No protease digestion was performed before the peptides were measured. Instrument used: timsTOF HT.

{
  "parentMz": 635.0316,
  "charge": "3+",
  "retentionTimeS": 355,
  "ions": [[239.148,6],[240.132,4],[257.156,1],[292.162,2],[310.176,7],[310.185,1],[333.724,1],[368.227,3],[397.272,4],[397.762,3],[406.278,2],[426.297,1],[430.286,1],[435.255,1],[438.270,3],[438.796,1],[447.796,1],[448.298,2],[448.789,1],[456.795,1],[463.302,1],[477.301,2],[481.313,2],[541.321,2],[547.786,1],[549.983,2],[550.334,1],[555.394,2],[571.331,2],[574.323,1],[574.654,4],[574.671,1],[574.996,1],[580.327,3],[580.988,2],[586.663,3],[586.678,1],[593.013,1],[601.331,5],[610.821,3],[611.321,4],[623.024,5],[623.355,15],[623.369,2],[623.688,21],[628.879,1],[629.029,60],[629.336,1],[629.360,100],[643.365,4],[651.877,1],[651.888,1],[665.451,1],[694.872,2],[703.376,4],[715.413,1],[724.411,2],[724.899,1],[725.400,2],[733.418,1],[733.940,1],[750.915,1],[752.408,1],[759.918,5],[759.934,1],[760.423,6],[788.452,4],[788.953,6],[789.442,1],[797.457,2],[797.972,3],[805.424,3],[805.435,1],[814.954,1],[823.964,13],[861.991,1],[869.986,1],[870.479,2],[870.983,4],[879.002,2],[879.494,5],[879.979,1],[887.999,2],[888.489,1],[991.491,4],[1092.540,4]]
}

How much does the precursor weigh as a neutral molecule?
1902.073 Da, which is the difference m/z − 1.00728 multiplied by 3.

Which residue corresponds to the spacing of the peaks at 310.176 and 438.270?
The match is lysine (K): gap 128.094, residue mass 128.095.

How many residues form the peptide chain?
16 residues.

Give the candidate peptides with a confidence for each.
QKKLGKKTGEGFYKYK
Confidence: 99%
Next best: none found

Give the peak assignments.
629.360 = precursor-NH3^3; 629.029 = precursor-H2O^3; 823.964 = y14^2; 310.176 = y2; 788.953 = b14-NH3^2; 760.423 = y13^2 M+1; 239.148 = b2-H2O; 879.494 = y15-NH3^2; 601.331 = y4; 759.918 = y13^2; 643.365 = b12-NH3^2; 1092.540 = y9; 611.321 = y10^2 M+1; 240.132 = b2-NH3; 703.376 = y12^2; 788.452 = b14-H2O^2; 870.983 = b15-NH3^2 M+1; 991.491 = y8; 397.272 = b7-H2O^2; 805.424 = y6; 397.762 = b7-NH3^2; 438.270 = y3; 610.821 = y10^2; 368.227 = b3-NH3; 541.321 = b10-NH3^2; 870.479 = b15-NH3^2; 797.457 = b14^2; 725.400 = b13-NH3^2 M+1; 406.278 = b7^2; 481.313 = b4-NH3; 879.002 = b15^2; 887.999 = y15^2; 724.411 = b13-H2O^2; 694.872 = y12-NH3^2; 665.451 = b6-H2O; 733.418 = b13^2; 869.986 = b15-H2O^2; 724.899 = b13-NH3^2; 333.724 = b6-NH3^2; 750.915 = y13-H2O^2; 257.156 = b2; 814.954 = y14-H2O^2; 456.795 = b8^2; 651.877 = b12^2; 447.796 = b8-H2O^2

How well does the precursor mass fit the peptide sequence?
The calculated m/z is 635.0315, so the error is +0.1 ppm.

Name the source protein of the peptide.
Hydroxyacyl-coenzyme A dehydrogenase, mitochondrial (Hadh, Q61425), residues 299 to 314.